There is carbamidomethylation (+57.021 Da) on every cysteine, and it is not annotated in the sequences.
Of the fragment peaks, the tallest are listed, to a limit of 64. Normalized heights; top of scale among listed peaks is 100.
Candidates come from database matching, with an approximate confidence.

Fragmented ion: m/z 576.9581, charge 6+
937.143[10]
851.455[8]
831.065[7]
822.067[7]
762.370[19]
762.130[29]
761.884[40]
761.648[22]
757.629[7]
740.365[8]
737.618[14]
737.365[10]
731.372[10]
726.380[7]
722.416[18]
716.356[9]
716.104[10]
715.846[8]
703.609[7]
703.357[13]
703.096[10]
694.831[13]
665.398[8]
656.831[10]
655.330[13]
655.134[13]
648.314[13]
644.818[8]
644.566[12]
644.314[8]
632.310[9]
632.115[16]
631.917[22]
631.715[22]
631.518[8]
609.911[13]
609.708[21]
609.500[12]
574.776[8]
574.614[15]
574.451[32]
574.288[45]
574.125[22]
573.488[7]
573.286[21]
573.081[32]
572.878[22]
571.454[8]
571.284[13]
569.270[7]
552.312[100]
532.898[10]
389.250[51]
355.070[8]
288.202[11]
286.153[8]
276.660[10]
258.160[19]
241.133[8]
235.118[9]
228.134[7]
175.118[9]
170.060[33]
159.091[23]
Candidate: WVQPHWSGDRATLTFSHLNKEDEGLYTIR (0.90)
Molecular formula: C156H230N44O46 | Monoisotopic mass: 3455.7011 Da | Mass error: +1.1 ppm | Explained intensity: 40% | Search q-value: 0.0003 | Measured neutral mass: 3455.705 Da | Order taken from the database: W1-V2, Q3-H5, W6-E21
Assigned peaks: 175.118 y1 +R | 288.202 y2 +I | 389.250 y3 +T | 552.312 y4 +Y | 276.660 y4++ | 665.398 y5 +L | 722.416 y6 +G | 851.455 y7 +E | 937.143 y24+++ | 286.153 b2 +WV | 648.314 b5 +QPH | 831.065 b21+++ | 258.160 a2 | 574.125 precursor-NH3^6 | 159.091 immonium W | 574.288 precursor-NH3^6 iso1 | 574.451 precursor-NH3^6 iso2 | 574.614 precursor-NH3^6 iso3

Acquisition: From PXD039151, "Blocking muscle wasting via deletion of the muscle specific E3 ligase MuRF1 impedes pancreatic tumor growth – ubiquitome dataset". The sample was obtained from Mus musculus. Enzymatic digestion was performed using trypsin. The fragmentation method was HCD, and the measurements were made on Orbitrap Fusion Lumos.